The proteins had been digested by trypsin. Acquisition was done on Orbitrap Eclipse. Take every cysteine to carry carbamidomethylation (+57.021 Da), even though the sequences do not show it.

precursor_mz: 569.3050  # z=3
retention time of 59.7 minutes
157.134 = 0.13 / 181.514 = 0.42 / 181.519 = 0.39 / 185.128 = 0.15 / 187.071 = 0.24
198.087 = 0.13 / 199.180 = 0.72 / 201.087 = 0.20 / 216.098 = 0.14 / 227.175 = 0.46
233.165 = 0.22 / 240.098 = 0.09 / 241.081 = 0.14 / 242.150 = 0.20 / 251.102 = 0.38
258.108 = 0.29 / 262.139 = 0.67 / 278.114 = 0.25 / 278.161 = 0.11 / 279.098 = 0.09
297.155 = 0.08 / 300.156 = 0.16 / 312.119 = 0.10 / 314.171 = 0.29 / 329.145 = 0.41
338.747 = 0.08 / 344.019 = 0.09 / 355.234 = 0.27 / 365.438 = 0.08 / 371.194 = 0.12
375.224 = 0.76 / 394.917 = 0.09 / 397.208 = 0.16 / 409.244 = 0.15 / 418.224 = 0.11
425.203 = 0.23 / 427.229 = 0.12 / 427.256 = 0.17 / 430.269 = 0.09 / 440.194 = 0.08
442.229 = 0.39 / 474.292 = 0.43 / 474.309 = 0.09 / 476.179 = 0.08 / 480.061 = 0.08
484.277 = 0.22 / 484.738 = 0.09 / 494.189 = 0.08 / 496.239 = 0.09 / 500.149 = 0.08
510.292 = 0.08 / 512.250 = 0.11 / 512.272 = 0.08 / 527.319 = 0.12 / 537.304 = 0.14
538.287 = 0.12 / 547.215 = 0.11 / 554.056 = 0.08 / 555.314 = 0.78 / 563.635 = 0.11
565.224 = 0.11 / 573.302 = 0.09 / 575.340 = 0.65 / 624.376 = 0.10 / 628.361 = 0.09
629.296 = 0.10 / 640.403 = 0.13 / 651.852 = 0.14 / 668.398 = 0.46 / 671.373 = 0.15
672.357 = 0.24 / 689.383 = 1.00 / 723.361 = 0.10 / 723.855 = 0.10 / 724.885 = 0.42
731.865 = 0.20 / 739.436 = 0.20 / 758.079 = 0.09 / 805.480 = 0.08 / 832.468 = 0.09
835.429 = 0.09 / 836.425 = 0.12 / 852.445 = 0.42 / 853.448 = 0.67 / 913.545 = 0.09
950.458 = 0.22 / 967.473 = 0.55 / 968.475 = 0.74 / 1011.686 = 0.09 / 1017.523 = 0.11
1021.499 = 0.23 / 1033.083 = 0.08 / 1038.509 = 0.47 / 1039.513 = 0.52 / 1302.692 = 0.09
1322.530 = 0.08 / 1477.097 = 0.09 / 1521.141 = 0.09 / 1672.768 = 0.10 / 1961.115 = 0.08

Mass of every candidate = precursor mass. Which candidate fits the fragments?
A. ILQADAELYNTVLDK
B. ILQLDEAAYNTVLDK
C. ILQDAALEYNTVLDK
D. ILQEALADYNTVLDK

Option: D; peptide: ILQEALADYNTVLDK. b and y ions with a match: 9 for A, 9 for B, 9 for C and 15 for D.

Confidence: 0.99
Fragment ions:
157.13	int. AL-CO
185.13	int. AL
187.07	int. AD
198.09	int. NT-H2O
199.18	a2
201.09	int. EA
216.10	int. NT
227.18	b2
240.10	int. QE-H2O
242.15	int. LQ
251.10	int. DY-CO
258.11	int. QE
262.14	y2
278.11	int. YN
279.10	int. DY
300.16	int. LAD
314.17	int. EAL
329.15	int. QEA
355.23	b3
371.19	int. LQE
375.22	y3
442.23	int. LQEA
474.29	y4
484.28	b4
494.19	int. DYNT
527.32	a5
537.30	b5-H2O
538.29	b5-NH3
555.31	b5
563.64	prec-NH3³⁺
575.34	y5
640.40	a6
668.40	b6
671.37	y6-H2O
672.36	y6-NH3
689.38	y6
739.44	b7
852.45	y7
853.45	prec²⁺
967.47	y8
1017.52	b9
1038.51	y9
1039.51	y9 M+1